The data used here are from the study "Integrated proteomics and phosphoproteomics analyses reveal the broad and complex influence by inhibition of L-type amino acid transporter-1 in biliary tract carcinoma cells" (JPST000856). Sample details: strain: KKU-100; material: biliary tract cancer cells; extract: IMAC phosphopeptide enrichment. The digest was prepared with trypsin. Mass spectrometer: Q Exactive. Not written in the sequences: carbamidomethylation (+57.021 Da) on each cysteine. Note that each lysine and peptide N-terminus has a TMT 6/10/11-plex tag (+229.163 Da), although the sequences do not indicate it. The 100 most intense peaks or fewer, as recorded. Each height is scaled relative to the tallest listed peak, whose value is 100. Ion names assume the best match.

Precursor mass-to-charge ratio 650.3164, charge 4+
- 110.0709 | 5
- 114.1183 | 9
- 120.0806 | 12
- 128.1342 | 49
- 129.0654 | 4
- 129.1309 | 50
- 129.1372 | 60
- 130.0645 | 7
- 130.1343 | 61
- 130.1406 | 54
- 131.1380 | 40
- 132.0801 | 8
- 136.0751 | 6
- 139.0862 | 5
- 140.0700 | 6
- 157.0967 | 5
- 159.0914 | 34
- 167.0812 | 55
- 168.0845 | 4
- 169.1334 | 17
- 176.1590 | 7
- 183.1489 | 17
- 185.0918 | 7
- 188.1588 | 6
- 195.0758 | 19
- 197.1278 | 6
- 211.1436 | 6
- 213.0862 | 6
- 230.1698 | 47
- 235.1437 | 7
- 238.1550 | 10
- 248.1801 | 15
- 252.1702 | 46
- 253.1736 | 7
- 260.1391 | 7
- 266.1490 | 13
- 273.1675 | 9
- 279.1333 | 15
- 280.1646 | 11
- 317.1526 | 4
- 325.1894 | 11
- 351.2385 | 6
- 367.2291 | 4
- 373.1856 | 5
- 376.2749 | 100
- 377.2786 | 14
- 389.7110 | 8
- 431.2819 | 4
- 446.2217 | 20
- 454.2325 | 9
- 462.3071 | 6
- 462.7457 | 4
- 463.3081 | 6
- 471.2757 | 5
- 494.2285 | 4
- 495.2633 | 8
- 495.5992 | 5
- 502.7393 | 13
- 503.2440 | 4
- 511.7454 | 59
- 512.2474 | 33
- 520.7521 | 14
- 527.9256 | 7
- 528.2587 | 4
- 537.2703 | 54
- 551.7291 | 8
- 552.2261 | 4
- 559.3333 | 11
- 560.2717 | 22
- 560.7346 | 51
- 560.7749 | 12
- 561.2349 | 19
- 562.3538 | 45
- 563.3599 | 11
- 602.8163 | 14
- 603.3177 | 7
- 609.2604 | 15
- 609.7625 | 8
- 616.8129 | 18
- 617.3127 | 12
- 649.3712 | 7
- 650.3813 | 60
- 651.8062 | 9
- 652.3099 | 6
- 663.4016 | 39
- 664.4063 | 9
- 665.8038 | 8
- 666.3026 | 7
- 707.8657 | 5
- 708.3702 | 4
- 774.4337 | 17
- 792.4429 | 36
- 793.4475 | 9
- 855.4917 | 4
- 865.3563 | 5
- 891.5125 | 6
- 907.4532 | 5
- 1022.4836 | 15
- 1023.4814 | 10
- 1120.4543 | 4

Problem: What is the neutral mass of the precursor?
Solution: The neutral mass is 2597.236 Da, from (m/z − 1.00728) × 4.

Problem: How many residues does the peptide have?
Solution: 17 residues in total.

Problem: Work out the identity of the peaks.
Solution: 376.2749 [y1], 562.3538 [y2], 663.4016 [y3], 792.4429 [y4], 891.5125 [y5], 367.2291 [b1], 1120.4543 [b7], 560.7346 [b7++], 609.2604 [b8++], 665.8038 [b9++], 273.1675 [y2-NH3++], 774.4337 [y4-H2O], 325.1894 [b4-H3PO4++], 389.7110 [b5-H3PO4++], 907.4532 [b6-H3PO4], 454.2325 [b6-H3PO4++], 1022.4836 [b7-H3PO4], 511.7454 [b7-H3PO4++], 551.7291 [b7-H2O++], 560.2717 [b8-H3PO4++], 616.8129 [b9-H3PO4++], 169.1334 [internal PV-CO], 183.1489 [internal PL-CO], 185.0918 [internal DP-CO], 197.1278 [internal PV], 211.1436 [internal PL], 213.0862 [internal DP], 110.0709 [Imm-H], 159.0914 [Imm-W], 230.1698 [intact tag], 128.1342 [reporter], 129.1309 [reporter], 129.1372 [reporter], 130.1343 [reporter], 130.1406 [reporter], 131.1380 [reporter], 377.2786 [y1 M+1], 512.2474 [b7-H3PO4++ M+1], 552.2261 [b7-H2O++ M+1], 560.7749 [b8-H3PO4++ M+1], 561.2349 [b7++ M+1], 563.3599 [y2 M+1], 609.7625 [b8++ M+1], 617.3127 [b9-H3PO4++ M+1], 664.4063 [y3 M+1], 666.3026 [b9++ M+1], 793.4475 [y4 M+1], 1023.4814 [b7-H3PO4 M+1]

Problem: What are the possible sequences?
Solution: HRGS(ph)EEDPLLS(ph)PVETWK (confident)

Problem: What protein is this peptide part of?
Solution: Rho GTPase-activating protein 5 (ARHGAP5, Q13017), residues 1192 to 1208.

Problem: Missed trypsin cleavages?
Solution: 1, located after R2.

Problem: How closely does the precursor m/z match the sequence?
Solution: Using the theoretical m/z of 650.3156, one obtains an error of +1.2 ppm.

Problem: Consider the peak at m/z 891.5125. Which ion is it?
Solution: That's y5 at m/z 891.5125, in other words the last 5 residues (VETWK), charge 1+.